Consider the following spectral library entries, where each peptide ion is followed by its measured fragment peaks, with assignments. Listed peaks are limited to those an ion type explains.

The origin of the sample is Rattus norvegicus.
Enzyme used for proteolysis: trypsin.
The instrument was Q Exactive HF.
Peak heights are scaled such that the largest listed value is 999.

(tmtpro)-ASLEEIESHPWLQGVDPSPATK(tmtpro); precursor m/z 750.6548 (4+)
720.457=999 "y4+"
2096.060=658 "b16+"
552.367=614 "y2+"
1696.885=426 "b12+"
1881.966=422 "b14+"
1583.802=365 "b11+"
623.405=364 "y3+"
451.320=349 "y1+"
1824.944=349 "b13+"
1300.671=348 "b9+"
1555.807=289 "a11+"
702.447=255 "y4-H2O+"
1163.611=234 "b8+"
1282.660=219 "b9-H2O+"
1076.579=207 "b7+"
1981.035=202 "b15+"
110.071=195 "imm. H"
141.102=192 "internal PA-CO"
1272.675=188 "a9+"
169.097=170 "internal PA"
157.097=135 "internal GV"
904.542=121 "y6+"
807.490=120 "y5+"
1953.039=115 "a15+"
185.092=114 "internal PS"
947.536=103 "b6+"
705.410=99 "b4+"
1145.601=98 "b8-H2O+"
2262.137=93 "b18-H2O+"
605.394=88 "y3-H2O+"
2078.042=85 "b16-H2O+"
284.139=78 "internal PW"
305.214=73 "intact tag"
1397.723=71 "b10+"
576.367=70 "b3+"
397.223=56 "internal PWL"
1796.948=52 "a13+"
376.251=51 "b1+"
525.282=51 "internal PWLQ"
167.081=50 "internal PS-H2O"
270.145=46 "internal PAT"
300.119=46 "internal DPS"
Certainty: 99%

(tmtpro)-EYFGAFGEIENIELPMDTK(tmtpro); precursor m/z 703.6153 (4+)
872.447=999 "b5+"
895.487=898 "y5+"
120.081=796 "imm. F"
801.410=624 "b4+"
1205.579=432 "b8+"
667.395=400 "y3+"
1019.515=306 "b6+"
552.367=295 "y2+"
597.320=272 "b2+"
451.320=234 "y1+"
798.435=218 "y4+"
1076.537=204 "b7+"
744.389=187 "b3+"
877.476=181 "y5-H2O+"
357.177=142 "internal IEN"
201.105=134 "internal PM-CO"
844.452=130 "a5+"
434.257=117 "b1+"
344.127=104 "internal PMD"
1008.572=104 "y6+"
1674.832=99 "b12+"
243.134=94 "internal EI"
1318.664=91 "b9+"
334.140=82 "internal FGE"
187.071=62 "internal GE"
649.384=61 "y3-H2O+"
244.093=60 "internal EN"
229.100=59 "internal PM"
200.139=56 "internal NI-CO"
228.134=54 "internal NI"
1137.615=52 "y7+"
1447.706=48 "b10+"
486.219=47 "internal EIEN"
205.097=42 "internal FG"
215.139=41 "internal EI-CO"
339.166=38 "internal IEN-H2O"
716.394=37 "a3+"
1177.585=37 "a8+"
991.517=35 "a6+"
305.214=33 "intact tag"
780.425=31 "y4-H2O+"
579.310=30 "b2-H2O+"
226.082=29 "internal EN-H2O"
1561.748=29 "b11+"
300.155=26 "internal GEI"
470.261=26 "internal IENI"
569.325=25 "a2+"
136.076=25 "imm. Y"
1187.568=22 "b8-H2O+"
429.197=20 "internal GEIE"
Certainty: 99%